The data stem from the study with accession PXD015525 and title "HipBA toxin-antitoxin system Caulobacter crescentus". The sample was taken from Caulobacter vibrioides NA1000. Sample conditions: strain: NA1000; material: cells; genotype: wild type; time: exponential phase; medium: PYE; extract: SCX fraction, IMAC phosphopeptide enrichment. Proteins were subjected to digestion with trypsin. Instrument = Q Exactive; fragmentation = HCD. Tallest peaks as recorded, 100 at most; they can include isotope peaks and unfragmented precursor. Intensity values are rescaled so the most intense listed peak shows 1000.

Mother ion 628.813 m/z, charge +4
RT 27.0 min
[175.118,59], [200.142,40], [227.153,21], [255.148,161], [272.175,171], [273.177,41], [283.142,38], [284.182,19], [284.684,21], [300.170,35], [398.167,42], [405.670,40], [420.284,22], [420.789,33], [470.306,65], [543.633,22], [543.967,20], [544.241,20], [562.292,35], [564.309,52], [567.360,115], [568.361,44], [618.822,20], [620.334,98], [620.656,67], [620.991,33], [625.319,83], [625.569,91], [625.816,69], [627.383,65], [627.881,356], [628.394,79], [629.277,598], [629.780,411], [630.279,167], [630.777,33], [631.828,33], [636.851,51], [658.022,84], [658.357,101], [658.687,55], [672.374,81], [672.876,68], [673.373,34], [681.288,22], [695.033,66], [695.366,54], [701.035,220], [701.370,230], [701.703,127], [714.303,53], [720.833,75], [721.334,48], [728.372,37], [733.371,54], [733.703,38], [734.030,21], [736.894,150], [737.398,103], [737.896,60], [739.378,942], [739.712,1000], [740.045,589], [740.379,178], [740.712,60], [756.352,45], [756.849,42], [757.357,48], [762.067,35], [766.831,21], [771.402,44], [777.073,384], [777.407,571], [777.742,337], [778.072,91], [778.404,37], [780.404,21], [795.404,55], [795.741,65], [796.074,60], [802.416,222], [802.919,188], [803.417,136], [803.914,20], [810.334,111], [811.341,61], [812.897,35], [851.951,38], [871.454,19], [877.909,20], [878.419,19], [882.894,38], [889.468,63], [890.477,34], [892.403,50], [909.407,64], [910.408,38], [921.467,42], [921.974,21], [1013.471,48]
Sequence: DAQHTQEVMEALRESGYPPRVV
Assignment confidence: very likely
Modified residues: none | Molecular formula: C107H170N32O36S | Cleavages seen: 9 of 21 | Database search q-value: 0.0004 | Species: Caulobacter vibrioides | Neutral mass: 2511.223 Da
Annotation:
470.306	y4
567.360	y5
284.182	y5²⁺
636.851	y11²⁺
672.374	y12²⁺
736.894	y13²⁺
802.416	y14²⁺
851.951	y15²⁺
733.371	y19³⁺
681.288	b6
810.334	b7
405.670	b7²⁺
909.407	b8
728.372	y13-NH3²⁺
882.894	b16-H2O²⁺
568.361	y5 iso1
672.876	y12²⁺ iso1
673.373	y12²⁺ iso2
733.703	y19³⁺ iso1
737.398	y13²⁺ iso1
737.896	y13²⁺ iso2
802.919	y14²⁺ iso1
803.417	y14²⁺ iso2
803.914	y14²⁺ iso3
811.341	b7 iso1
910.408	b8 iso1